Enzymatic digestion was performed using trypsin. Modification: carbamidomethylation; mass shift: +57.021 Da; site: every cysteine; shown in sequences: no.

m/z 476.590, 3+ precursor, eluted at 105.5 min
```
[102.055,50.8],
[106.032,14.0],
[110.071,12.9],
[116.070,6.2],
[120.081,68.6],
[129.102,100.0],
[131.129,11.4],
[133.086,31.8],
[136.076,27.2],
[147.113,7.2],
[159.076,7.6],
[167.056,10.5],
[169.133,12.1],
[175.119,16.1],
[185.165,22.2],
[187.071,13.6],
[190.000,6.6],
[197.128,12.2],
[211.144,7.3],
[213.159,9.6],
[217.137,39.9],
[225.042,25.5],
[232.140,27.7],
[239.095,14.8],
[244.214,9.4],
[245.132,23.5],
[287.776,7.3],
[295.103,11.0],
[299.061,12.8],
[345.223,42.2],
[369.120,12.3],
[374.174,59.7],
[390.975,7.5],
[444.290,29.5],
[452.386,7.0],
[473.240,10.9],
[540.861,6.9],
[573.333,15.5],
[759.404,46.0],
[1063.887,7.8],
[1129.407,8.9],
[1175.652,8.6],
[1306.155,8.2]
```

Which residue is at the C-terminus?
Arginine, symbol R.

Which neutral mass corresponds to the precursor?
Taking the proton mass 1.00728 off the m/z and then multiplying by 3 gives 1426.748 Da.

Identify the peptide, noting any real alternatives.
MIEVPVGEEVLGR
Probability correct: 99%

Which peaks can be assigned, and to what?
  175.119 y(1)
  232.140 y(2)
  345.223 y(3)
  444.290 y(4)
  573.333 y(5)
  759.404 y(7)
  245.132 b(2)
  374.174 b(3)
  473.240 b(4)
  217.137 a(2)
  102.055 E immonium

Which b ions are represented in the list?
b2, b3 and b4.

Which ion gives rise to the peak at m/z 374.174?
That peak, m/z 374.174, is b(3): the first 3 residues (MIE), charge 1+.